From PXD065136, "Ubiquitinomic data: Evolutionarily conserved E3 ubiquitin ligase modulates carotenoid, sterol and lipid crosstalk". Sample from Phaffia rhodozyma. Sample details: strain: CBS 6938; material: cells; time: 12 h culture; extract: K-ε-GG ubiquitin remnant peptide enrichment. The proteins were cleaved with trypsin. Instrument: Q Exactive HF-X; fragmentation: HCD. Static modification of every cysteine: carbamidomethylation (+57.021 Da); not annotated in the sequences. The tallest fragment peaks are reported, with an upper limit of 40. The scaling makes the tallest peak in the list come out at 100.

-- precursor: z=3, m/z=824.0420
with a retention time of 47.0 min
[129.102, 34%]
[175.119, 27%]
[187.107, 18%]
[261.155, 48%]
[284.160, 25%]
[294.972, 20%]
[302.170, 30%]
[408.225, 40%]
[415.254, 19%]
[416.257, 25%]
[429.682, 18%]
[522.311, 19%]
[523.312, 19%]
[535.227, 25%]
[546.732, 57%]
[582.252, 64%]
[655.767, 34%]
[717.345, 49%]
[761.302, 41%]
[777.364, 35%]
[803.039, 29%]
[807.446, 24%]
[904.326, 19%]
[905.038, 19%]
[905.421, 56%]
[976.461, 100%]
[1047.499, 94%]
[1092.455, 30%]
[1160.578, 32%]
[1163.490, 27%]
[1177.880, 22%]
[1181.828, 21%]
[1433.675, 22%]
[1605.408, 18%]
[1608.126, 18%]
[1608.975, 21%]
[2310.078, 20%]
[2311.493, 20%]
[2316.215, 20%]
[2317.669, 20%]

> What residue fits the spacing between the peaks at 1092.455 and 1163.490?
A gap of 71.035 fits alanine (A), residue mass 71.037.

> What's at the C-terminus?
R, that is, arginine.

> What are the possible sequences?
ADRDESSPYAAM[Oxidation]LAAQK[GG]CAER, probability 99%

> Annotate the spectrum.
{"y1": 175.12, "y4": 535.23, "y5": 777.36, "y6": 905.42, "y7": 976.46, "y8": 1047.50, "y9": 1160.58, "b7": 761.30, "b8++": 429.68, "b10": 1092.46, "b10++": 546.73, "b11": 1163.49, "b11++": 582.25, "b12++": 655.77}

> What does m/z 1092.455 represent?
m/z 1092.455 is identified as b10, representing the first 10 residues (ADRDESSPYA), charge 1+.

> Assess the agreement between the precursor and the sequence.
Calc. m/z 824.0410, error +1.2 ppm.

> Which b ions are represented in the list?
b7, b8, b10, b11 and b12.

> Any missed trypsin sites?
After R3; 1 in total.